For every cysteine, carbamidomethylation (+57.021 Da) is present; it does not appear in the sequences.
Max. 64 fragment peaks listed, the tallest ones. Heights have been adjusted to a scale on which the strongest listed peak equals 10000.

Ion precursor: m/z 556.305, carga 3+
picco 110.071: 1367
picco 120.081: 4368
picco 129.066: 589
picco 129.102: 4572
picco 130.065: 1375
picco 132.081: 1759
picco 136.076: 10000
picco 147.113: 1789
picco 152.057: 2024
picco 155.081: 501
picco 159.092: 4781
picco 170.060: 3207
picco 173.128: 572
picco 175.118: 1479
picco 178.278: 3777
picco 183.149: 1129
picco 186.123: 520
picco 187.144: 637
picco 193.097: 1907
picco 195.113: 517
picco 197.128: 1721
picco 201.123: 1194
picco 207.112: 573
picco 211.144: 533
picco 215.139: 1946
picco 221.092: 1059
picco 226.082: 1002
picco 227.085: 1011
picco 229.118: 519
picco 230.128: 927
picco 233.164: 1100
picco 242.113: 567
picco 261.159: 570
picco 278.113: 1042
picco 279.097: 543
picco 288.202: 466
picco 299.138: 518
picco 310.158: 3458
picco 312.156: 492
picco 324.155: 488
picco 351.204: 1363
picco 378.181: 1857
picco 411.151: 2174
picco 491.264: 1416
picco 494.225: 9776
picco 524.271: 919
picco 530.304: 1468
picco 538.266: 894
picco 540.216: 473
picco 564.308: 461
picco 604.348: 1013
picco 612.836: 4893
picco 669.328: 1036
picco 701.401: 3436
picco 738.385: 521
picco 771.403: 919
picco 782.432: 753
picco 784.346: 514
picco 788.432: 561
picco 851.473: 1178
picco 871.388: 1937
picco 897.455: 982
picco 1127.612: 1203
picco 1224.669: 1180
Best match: WAGKPPELSPLICAK - 99%
Elemental formula: C77H123N19O20S; Intensity explained: 31%; Backbone bonds with an ion: 8 of 14; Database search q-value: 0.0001; Taxon: Mus musculus; Measured neutral mass: 1665.893 Da; Residues whose order the peaks leave open: W1-K4, P6-L8, C13-A14
Fragment annotation:
ion	m/z
y1-H2O	129.102
y1	147.113
immonium W	159.092
y2-NH3	201.123
a2	230.128
int. PPE	324.155
y6^2	351.204
y3	378.181
y4	491.264
int. PPELS	524.271
y10^2	564.308
y5	604.348
y11^2	612.836
y6	701.401
y7-NH3	771.403
y7	788.432
y10	1127.612
y11	1224.669

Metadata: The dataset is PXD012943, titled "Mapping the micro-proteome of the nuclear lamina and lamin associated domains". Species: Mus musculus. Protein digestion was performed with trypsin. The fragmentation method was HCD, and the measurements were made on LTQ Orbitrap.